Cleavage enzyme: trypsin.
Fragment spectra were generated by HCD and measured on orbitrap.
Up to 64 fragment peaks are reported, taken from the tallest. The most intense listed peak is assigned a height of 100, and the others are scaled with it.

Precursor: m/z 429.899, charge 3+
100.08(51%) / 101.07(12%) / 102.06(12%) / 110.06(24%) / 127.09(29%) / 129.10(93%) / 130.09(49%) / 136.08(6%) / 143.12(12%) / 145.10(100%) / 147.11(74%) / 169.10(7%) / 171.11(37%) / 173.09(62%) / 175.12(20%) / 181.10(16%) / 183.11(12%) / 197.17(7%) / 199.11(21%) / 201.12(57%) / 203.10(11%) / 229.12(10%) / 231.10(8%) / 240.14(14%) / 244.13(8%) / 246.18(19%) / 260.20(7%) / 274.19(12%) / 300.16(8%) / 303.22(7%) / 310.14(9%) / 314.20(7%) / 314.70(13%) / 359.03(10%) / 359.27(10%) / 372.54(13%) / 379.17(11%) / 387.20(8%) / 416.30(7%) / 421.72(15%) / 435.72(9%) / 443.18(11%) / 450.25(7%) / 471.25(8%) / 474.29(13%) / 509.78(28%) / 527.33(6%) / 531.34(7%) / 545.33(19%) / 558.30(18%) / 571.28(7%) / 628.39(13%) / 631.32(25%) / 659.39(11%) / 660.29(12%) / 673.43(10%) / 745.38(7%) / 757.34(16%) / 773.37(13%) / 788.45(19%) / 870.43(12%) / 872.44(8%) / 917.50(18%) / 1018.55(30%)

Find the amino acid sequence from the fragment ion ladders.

Since the precursor at m/z 429.899 has charge 3+, its neutral mass is 1286.675 Da.

y-ion ladder, read starting at the C-terminus, from H2O plus a proton (19.018):
y1 147.11: +128.09 = K
y2 246.18: +99.07 = V
y3 359.27: +113.09 = L/I
y4 474.29: +115.02 = D
y5 545.33: +71.04 = A
y6 673.43: +128.10 = K
y7 788.45: +115.02 = D
y8 917.50: +129.05 = E
y9 1018.55: +101.05 = T
From the end of the y ladder to the whole peptide (MH+): 269.13 = residues not identified by this step

So far the sequence reads [gap 269.13]TEDKADLVK, with masses in place of the unread parts. I and L are not distinguished.

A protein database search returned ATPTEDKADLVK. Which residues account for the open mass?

269.13 = ATP (calculated 269.138)
Total: 1286.672 Da calculated, 1286.675 Da from the precursor.

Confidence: 99%
Marked peaks:
102.06  imm(E)
129.10  y1-18
130.09  y1-17
145.10  a2
147.11  y1
173.09  b2
246.18  y2
300.16  int. TPT
359.27  y3
372.54  y10(3+)
443.18  int. PTED
450.25  y8-18(2+)
474.29  y4
509.78  y9(2+)
527.33  y5-18
545.33  y5
558.30  y10(2+)
571.28  int. PTEDK
673.43  y6
788.45  y7
917.50  y8
1018.55  y9